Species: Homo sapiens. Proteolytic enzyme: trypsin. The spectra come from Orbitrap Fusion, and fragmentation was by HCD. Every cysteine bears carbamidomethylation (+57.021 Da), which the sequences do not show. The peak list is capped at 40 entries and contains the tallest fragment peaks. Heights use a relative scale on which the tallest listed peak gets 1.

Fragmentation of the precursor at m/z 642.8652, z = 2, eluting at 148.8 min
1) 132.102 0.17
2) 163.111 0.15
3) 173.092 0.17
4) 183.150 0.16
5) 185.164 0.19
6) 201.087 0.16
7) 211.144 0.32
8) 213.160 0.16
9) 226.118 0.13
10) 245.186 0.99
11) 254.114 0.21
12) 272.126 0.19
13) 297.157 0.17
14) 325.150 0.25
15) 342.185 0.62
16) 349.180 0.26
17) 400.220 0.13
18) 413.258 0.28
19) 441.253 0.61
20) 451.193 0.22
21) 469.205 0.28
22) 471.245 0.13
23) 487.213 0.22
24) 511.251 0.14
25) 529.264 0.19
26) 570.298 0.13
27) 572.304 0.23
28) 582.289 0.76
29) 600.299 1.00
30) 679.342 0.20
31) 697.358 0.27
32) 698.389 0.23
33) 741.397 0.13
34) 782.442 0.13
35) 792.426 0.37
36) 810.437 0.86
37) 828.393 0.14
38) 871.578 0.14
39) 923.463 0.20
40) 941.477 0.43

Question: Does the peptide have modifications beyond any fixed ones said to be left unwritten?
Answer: Negative.

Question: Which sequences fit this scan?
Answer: EAAASGLPLMVII
Est. probability: 0.99
Close rivals: nothing close

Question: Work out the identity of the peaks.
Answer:
132.102	y_1
173.092	a_2
183.150	int LP-CO
185.164	int VI-CO
201.087	b_2
211.144	int LP
213.160	int VI
245.186	y_2
254.114	b_3-H2O
272.126	b_3
325.150	b_4-H2O
342.185	int PLM
441.253	int PLMV
469.205	b_6-H2O
487.213	b_6
572.304	a_7
582.289	b_7-H2O
600.299	b_7
679.342	b_8-H2O
697.358	b_8
782.442	a_9
792.426	b_9-H2O
810.437	b_9
923.463	b_10-H2O
941.477	b_10

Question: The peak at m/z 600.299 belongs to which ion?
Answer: Assignment for m/z 600.299: b_7, i.e. the first 7 residues (EAAASGL), charge 1+.

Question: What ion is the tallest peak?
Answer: m/z 600.299 is labelled b_7, which refers to the first 7 residues (EAAASGL), charge 1+.

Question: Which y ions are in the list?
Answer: y1 and y2.

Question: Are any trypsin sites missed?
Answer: No missed sites.